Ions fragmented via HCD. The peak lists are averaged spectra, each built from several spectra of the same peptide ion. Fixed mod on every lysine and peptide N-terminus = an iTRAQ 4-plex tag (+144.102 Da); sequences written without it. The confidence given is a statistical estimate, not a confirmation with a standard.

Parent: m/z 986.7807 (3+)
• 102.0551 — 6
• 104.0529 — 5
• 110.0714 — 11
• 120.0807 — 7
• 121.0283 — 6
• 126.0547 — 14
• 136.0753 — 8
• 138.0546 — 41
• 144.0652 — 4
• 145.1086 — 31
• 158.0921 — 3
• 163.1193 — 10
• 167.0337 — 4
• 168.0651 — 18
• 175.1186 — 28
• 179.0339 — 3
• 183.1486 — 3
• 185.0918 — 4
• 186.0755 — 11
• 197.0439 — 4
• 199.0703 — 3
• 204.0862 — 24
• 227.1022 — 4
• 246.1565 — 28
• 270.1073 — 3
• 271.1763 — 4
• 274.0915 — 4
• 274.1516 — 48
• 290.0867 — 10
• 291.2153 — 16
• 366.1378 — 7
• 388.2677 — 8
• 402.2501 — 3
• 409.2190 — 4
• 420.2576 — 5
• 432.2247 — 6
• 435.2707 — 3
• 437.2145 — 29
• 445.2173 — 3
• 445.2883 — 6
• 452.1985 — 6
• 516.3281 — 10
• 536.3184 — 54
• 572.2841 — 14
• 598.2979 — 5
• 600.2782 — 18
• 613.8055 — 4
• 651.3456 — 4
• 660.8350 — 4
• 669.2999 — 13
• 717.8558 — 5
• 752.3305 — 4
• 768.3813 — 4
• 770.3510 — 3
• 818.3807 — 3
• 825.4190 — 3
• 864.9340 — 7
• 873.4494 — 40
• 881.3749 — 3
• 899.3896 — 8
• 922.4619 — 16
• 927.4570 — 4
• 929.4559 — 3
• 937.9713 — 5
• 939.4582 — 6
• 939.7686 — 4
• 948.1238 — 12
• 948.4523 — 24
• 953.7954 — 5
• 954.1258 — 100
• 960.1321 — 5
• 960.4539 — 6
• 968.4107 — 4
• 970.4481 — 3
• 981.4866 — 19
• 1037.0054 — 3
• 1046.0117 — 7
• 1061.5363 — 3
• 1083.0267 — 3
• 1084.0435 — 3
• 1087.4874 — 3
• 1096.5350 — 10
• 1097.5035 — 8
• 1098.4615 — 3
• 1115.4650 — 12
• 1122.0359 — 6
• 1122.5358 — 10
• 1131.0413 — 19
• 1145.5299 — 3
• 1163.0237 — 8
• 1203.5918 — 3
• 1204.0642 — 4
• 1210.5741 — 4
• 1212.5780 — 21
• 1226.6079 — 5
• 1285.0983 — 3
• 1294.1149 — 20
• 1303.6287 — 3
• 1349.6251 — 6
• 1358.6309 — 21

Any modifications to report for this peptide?
Yes, it carries phosphorylation on S4.

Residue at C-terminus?
Residue: arginine (R).

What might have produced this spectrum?
EYYS(+79.97)TESEPLTNGGQRPSSDTFLR
Probability correct: 90%
Alternatives: EYYST(+79.97)ESEPLTNGGQRPSSDTFLR (prob. 10%)
Positional isomers that this scan does not fully resolve.

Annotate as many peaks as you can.
Imm-E (102.0551) | Imm-F (120.0807) | Imm-Y (136.0753) | intact tag (145.1086) | y1-NH3 (158.0921) | y1 (175.1186) | int. PS (185.0918) | int. EP (227.1022) | a1 (246.1565) | y2-NH3 (271.1763) | b1 (274.1516) | a2 (409.2190) | y3 (435.2707) | b2 (437.2145) | y4 (536.3184) | a3 (572.2841) | b3 (600.2782) | y5 (651.3456) | y12++ (660.8350) | b4-H3PO4 (669.2999) | y13++ (717.8558) | y14++ (768.3813) | b5-H3PO4 (770.3510) | y16-NH3++ (864.9340) | y16++ (873.4494) | b6-H3PO4 (899.3896) | y8 (922.4619) | y17-NH3++ (929.4559) | y17++ (937.9713) | p-H3PO4+++ (954.1258) | y18++ (981.4866) | y19-H2O++ (1037.0054) | y19++ (1046.0117) | y9-NH3 (1061.5363) | y20++ (1096.5350) | b8-H3PO4 (1115.4650) | y21-H3PO4++ (1131.0413) | b20-H3PO4++ (1163.0237) | y22-H3PO4++ (1212.5780) | y23-H3PO4++ (1294.1149) | y12-NH3 (1303.6287)

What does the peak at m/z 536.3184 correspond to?
The signal at m/z 536.3184 corresponds to y4, namely the last 4 residues (TFLR), charge 1+.